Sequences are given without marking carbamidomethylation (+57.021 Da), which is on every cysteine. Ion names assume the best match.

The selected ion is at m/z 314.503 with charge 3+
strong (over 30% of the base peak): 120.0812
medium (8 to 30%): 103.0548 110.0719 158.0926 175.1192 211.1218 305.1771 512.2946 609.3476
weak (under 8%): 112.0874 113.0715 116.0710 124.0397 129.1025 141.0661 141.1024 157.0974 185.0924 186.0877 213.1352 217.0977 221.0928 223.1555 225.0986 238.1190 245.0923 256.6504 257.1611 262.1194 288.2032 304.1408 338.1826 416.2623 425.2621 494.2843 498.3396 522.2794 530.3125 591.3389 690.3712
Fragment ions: 175.1192 -> y1+ +R | 288.2032 -> y2+ +I | 425.2621 -> y3+ +H | 213.1352 -> y3++ | 512.2946 -> y4+ +S | 256.6504 -> y4++ | 609.3476 -> y5+ +P | 305.1771 -> y5++ | 262.1194 -> b2+ +FN | 158.0926 -> y1-NH3+ | 494.2843 -> y4-H2O+ | 591.3389 -> y5-H2O+ | 245.0923 -> b2-NH3+ | 157.0974 -> internal PS-CO | 185.0924 -> internal PS | 186.0877 -> internal NA | 225.0986 -> internal SH | 338.1826 -> internal SHI | 110.0719 -> imm H | 112.0874 -> imm R-NH3 | 120.0812 -> imm F
Assignment: FNAPSHIR
Assignment confidence: confident, 99%
Alternatives: none
PTMs: none
Share of listed intensity explained: 77%
Bonds covered: 6 of 7
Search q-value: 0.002
Peptide ends: one end was not made by the enzyme
Stretches of unproven order: F1-N2

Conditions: The sample was taken from Macrostomum lignano. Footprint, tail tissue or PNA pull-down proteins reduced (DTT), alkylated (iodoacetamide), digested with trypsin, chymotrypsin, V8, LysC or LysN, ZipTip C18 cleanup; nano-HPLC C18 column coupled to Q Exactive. Sample conditions: strain: DV1. Cleaved with trypsin. The instrument in this experiment was Q Exactive; ions were fragmented by HCD.